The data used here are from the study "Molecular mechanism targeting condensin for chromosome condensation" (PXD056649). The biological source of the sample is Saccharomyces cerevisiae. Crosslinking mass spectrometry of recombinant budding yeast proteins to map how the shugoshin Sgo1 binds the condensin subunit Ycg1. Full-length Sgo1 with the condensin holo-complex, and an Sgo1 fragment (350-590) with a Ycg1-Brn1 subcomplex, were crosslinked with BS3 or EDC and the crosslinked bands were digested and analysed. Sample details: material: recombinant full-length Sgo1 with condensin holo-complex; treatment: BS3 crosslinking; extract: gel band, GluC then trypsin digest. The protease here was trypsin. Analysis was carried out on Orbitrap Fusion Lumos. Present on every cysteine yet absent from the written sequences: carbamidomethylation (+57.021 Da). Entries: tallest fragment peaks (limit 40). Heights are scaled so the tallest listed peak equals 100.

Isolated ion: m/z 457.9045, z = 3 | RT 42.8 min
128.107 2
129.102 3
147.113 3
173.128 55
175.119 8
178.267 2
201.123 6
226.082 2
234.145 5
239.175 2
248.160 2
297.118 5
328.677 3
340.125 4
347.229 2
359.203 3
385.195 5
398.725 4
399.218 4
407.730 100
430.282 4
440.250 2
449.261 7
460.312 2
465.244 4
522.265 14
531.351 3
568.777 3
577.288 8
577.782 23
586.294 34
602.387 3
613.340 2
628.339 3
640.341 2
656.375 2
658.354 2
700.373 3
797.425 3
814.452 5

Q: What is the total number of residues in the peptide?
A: Residues: 12.

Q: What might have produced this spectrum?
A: SIQNDPSAEVRR 99%

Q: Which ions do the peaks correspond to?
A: y7^2 = 407.730, a2 = 173.128, y10^2 = 586.294, y10-17^2 = 577.782, y9^2 = 522.265, y1 = 175.119, y10-18^2 = 577.288, b2 = 201.123, y7 = 814.452, y7-17^2 = 399.218, y8^2 = 465.244, y7-18^2 = 398.725, y7-17 = 797.425, y6-17 = 700.373, y6^2 = 359.203, internal PSAEVR = 640.341, y5-17 = 613.340

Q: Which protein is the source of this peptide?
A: Condensin complex subunit 3 (YCG1, Q06680), residues 213 to 224.

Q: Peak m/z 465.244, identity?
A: The annotation at m/z 465.244 is y8^2, which stands for the last 8 residues (DPSAEVRR), charge 2+.

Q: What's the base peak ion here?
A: Ion: y7^2. m/z: 407.730. Corresponds to the last 7 residues (PSAEVRR), charge 2+.

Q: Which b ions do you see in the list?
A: b2.